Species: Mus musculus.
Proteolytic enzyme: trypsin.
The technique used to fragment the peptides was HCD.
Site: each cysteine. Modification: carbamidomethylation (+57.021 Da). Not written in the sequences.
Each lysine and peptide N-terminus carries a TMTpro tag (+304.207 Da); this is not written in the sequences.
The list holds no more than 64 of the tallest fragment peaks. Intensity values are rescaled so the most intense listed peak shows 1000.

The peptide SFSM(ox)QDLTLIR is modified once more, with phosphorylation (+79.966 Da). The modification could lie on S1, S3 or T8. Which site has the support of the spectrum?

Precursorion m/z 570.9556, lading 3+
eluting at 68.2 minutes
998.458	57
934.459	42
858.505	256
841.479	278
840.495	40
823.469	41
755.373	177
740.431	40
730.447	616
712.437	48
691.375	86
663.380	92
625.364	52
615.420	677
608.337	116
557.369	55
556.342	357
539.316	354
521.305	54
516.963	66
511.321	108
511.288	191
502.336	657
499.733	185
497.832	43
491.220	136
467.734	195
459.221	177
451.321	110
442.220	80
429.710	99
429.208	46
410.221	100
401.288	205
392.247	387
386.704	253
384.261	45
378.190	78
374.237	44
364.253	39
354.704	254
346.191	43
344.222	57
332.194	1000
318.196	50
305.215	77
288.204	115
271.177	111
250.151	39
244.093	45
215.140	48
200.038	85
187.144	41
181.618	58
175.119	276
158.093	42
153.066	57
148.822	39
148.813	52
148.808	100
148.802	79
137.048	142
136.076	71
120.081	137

Localized to S3: SFS(ph)M(ox)QDLTLIR. b1 at 392.247 and b2 at 539.316 will fit S3 but will not fit S1. S3, not T8, is consistent with y4 at 502.336, y5 at 615.420 and y6 at 730.447.

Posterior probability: 99%
Ion assignments:
m/z 615.420: y5
m/z 502.336: y4
m/z 730.447: y6
m/z 392.247: b1
m/z 539.316: b2
m/z 841.479: y7-NH3
m/z 175.119: y1
m/z 858.505: y7
m/z 401.288: y3
m/z 755.373: b4-H3PO4
m/z 120.081: Imm-F
m/z 608.337: b3-H3PO4
m/z 288.204: y2
m/z 271.177: y2-NH3
m/z 511.321: a2
m/z 305.215: intact tag
m/z 998.458: b6-H3PO4
m/z 521.305: b2-H2O
m/z 215.140: int LT
m/z 712.437: y6-H2O
m/z 384.261: y3-NH3
m/z 244.093: int QD
m/z 158.093: y1-NH3
m/z 187.144: int LT-CO
m/z 840.495: y7-H2O
m/z 364.253: a1